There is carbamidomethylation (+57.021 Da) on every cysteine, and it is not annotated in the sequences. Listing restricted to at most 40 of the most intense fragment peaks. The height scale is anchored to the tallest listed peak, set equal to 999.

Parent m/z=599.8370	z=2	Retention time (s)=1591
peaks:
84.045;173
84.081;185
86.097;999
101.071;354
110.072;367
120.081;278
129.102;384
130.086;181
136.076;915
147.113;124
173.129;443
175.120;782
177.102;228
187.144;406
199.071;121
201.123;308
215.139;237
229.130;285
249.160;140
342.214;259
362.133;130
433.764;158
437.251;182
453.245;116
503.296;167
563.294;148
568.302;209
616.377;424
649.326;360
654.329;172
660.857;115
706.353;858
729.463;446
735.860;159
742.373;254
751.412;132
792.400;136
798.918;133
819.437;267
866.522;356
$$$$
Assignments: {"imm. Q-17": 84.05, "imm. L/I": 86.10, "imm. Q": 101.07, "imm. H": 110.07, "imm. F": 120.08, "y1": 175.12, "a2": 177.10, "y7(2+)": 433.76, "y4": 503.30, "y5": 616.38, "y6": 729.46, "y7": 866.52}
Top hit: GFQHLLQTVR
Probability: 0.99
Next best: none found
Modifications: none; Precursor error: -2.0 ppm; Intensity explained: 39%; Precursor neutral mass: 1197.659 Da

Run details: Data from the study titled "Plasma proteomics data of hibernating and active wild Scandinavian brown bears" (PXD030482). Sample origin: Ursus arctos arctos. Conditions of this sample: material: blood plasma (EDTA); extract: 50K MWCO filter permeate. Digestion of the proteins employed trypsin. Spectra were recorded on Q Exactive HF using HCD fragmentation.